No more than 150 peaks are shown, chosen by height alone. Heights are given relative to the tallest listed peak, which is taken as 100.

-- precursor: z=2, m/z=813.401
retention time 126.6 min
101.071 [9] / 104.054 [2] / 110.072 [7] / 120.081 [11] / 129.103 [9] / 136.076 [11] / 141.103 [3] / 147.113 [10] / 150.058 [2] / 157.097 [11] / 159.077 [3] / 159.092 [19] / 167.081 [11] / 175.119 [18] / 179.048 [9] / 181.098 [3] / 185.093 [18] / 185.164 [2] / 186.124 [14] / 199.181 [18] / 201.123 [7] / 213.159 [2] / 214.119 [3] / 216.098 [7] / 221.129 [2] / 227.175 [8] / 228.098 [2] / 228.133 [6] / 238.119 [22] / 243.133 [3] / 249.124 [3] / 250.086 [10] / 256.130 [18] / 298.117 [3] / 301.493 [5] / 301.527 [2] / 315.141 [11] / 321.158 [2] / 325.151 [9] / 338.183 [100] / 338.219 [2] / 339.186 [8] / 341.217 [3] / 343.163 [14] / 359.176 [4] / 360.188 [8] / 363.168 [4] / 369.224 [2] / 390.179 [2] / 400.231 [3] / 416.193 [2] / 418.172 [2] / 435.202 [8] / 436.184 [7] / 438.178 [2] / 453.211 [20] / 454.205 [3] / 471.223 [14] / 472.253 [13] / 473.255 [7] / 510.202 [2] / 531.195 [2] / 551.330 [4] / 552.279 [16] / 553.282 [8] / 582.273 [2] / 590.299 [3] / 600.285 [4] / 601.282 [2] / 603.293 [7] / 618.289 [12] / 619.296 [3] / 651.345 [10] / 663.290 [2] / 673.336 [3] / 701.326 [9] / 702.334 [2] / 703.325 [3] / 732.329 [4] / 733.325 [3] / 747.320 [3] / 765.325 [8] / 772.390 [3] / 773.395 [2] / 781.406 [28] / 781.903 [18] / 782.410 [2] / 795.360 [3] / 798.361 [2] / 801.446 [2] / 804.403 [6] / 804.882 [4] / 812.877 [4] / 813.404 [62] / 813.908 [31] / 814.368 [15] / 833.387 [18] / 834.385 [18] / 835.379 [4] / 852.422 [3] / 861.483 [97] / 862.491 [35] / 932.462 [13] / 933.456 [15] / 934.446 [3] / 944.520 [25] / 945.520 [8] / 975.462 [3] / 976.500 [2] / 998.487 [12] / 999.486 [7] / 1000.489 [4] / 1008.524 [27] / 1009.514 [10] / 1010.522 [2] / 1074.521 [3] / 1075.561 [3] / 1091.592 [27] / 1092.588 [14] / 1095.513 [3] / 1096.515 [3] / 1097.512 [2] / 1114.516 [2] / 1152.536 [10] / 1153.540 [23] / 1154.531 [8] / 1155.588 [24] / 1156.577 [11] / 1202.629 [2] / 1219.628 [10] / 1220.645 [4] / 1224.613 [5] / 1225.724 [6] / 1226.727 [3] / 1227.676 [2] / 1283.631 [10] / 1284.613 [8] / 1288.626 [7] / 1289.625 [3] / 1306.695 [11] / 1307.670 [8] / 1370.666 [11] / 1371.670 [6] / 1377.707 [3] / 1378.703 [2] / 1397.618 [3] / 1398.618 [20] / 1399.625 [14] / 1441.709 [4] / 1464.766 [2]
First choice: PSASQFM[Oxidation]PLVVDYR - probable
Chemical formula: C73H112N18O22S
Residues whose order the peaks leave open: P1-S2, P8-L9
Fragment annotation:
  101.071 immonium Q
  104.054 immonium M
  120.081 immonium F
  136.076 immonium Y
  157.097 a2
  159.077 SA internal
  167.081 b2-H2O
  175.119 y1
  185.093 b2
  185.164 LV-CO internal
  213.159 LV internal
  216.098 SQ internal
  228.133 a3
  238.119 b3-H2O
  256.130 b3
  321.158 y2-NH3
  325.151 b4-H2O
  338.183 y2
  339.186 y2 iso1
  343.163 b4
  363.168 SQF internal
  435.202 y3-H2O
  436.184 y3-NH3
  453.211 y3
  471.223 b5
  510.202 SQFM[Oxidation] internal
  552.279 y4
  553.282 y4 iso1
  600.285 b6-H2O
  618.289 b6
  619.296 b6 iso1
  651.345 y5
  701.326 b7-CH4SO
  702.334 b7-CH4SO iso1
  747.320 b7-H2O
  765.325 b7
  781.406 precursor-CH4SO++
  781.903 precursor-CH4SO++ iso1
  782.410 precursor-CH4SO++ iso2
  804.403 precursor-H2O++
  804.882 precursor-NH3++
  813.404 precursor++
  813.908 precursor++ iso1
  861.483 y7
  862.491 y7 iso1
  944.520 y8-CH4SO
  945.520 y8-CH4SO iso1
  975.462 b9
  1008.524 y8
  1074.521 b10
  1091.592 y9-CH4SO
  1092.588 y9-CH4SO iso1
  1155.588 y9
  1156.577 b11-NH3
  1288.626 b12
  1289.625 b12 iso1
  1370.666 y11
  1371.670 y11 iso1
  1441.709 y12

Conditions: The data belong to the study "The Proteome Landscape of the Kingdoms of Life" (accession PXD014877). The sample: organism: Gallus gallus; fraction: high-pH fraction 7. Digestion of the proteins employed trypsin. Fragment spectra were generated by HCD and measured on Q Exactive.